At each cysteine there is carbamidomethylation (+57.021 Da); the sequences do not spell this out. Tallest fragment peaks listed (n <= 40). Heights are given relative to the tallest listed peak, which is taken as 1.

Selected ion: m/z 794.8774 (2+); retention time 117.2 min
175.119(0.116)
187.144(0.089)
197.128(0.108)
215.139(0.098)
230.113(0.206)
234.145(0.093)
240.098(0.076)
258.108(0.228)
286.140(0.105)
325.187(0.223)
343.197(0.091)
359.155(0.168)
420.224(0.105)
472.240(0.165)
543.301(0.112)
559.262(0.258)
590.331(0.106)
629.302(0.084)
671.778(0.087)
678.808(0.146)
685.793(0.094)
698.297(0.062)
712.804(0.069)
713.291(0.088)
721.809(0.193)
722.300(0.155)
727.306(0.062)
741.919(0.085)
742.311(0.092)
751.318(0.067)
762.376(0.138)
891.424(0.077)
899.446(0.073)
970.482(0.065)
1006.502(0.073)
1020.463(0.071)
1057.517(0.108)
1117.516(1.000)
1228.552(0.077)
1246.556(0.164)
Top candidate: ITQEPEEGDGLWSK
P(correct): 0.99
Molecular formula: C69H105N17O26
Theoretical neutral mass: 1587.7417 Da
Share of listed intensity explained: 69%
Backbone bonds with an ion: 9 of 13
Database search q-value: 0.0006
Precursor neutral mass: 1587.740 Da
Ion assignments: a2+ 187.144, b2-H2O+ 197.128, b2+ 215.139, internal TQ 230.113, y2+ 234.145, internal QE-H2O 240.098, internal QE 258.108, internal DGL 286.140, b3-H2O+ 325.187, b3+ 343.197, internal TQE 359.155, y3+ 420.224, b4+ 472.240, y10++ 559.262, y5+ 590.331, y12-H2O++ 678.808, y7+ 762.376, y8+ 891.424, y9+ 1020.463, y10+ 1117.516, y11-H2O+ 1228.552, y11+ 1246.556

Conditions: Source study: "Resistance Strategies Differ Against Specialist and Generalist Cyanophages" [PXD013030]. Sample conditions: organism: Synechococcus; treatment: cyanophage infection. Digest: trypsin. Instrument: Q Exactive; fragmentation: HCD.